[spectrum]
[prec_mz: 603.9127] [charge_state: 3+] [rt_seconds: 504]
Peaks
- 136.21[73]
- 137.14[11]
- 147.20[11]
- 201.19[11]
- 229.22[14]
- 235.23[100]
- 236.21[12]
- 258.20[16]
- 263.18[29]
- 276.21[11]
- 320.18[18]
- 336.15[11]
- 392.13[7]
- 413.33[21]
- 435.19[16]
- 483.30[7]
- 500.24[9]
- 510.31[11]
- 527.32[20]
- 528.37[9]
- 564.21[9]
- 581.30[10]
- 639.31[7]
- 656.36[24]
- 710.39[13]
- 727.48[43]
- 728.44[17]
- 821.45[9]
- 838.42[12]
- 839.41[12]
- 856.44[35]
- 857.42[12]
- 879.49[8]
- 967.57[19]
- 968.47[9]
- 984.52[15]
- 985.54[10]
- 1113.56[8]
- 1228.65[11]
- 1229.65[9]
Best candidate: VYGDM(ox)DEQEAENHEK
P(correct): 0.99
Mods: oxidation on M5
Precursor error: +0.2 ppm
Explained intensity: 81%
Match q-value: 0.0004
Species: Apis mellifera
Observed mass: 1808.716 Da
Specificity: one end was not made by the enzyme
Labelled peaks: y(1)+ (147.20); y(2)+ (276.21); y(3)+ (413.33); y(4)+ (527.32); y(5)+ (656.36); y(6)+ (727.48); y(7)+ (856.44); y(8)+ (984.52); y(9)+ (1113.56); y(10)+ (1228.65); b(2)+ (263.18); b(3)+ (320.18); b(4)+ (435.19); y(2)-H2O+ (258.20); y(4)-NH3+ (510.31); y(5)-NH3+ (639.31); y(6)-NH3+ (710.39); y(7)-H2O+ (838.42); y(7)-NH3+ (839.41); b(5)-H2O+ (564.21); a(2)+ (235.23); immonium Y (136.21); y(4)+ isotope (528.37); y(6)+ isotope (728.44); y(7)+ isotope (857.42); y(8)+ isotope (985.54); y(10)+ isotope (1229.65)

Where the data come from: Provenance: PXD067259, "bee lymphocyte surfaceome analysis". Derived from Apis mellifera. Digestion enzyme: trypsin. MS instrument: Orbitrap Exploris 240 | fragmentation: HCD. Expect fragment mass errors of up to 0.5 m/z.